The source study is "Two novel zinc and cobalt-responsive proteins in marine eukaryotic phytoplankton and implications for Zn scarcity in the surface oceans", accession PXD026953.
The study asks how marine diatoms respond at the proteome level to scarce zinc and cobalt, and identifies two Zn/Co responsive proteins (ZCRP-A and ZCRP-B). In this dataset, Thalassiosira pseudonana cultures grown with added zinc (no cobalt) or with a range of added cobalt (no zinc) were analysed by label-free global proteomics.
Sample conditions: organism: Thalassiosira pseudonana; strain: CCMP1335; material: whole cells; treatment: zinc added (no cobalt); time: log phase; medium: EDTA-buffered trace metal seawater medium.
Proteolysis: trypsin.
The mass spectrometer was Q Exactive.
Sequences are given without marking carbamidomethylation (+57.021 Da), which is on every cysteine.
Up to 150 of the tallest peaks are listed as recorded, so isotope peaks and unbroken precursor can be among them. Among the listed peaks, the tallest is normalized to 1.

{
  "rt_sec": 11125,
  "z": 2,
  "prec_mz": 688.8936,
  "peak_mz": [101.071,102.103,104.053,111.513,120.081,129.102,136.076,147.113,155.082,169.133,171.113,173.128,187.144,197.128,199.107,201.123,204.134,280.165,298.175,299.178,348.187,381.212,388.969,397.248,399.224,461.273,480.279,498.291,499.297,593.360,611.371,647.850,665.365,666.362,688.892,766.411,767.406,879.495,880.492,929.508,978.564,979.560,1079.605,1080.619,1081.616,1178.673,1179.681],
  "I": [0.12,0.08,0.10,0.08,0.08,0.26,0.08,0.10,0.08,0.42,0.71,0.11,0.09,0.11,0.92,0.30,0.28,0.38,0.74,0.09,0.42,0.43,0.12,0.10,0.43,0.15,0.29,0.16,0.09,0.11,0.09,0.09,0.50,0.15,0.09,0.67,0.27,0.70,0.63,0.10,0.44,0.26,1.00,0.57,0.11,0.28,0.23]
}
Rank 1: TPVTVLTGFLGSGK
Estimated probability: 99%
Mods: none
Molecular formula: C63H105N15O19
Mass error: +1.1 ppm
Precursor neutral mass: 1375.773 Da
Fragment matches: 147.11: y1 | 204.13: y2 | 348.19: y4 | 461.27: y5 | 665.37: y7 | 766.41: y8 | 879.50: y9 | 978.56: y10 | 1079.61: y11 | 1178.67: y12 | 199.11: b2 | 298.18: b3 | 399.22: b4 | 498.29: b5 | 611.37: b6 | 129.10: y1-18 | 280.17: b3-18 | 381.21: b4-18 | 480.28: b5-18 | 593.36: b6-18 | 171.11: a2 | 688.89: precursor^2+ | 169.13: int(PV-28) | 173.13: int(VT-28) | 197.13: int(PV) | 201.12: int(VT) | 120.08: F immonium | 299.18: b3 13C | 499.30: b5 13C | 666.36: y7 13C | 880.49: y9 13C | 979.56: y10 13C | 1179.68: y12 13C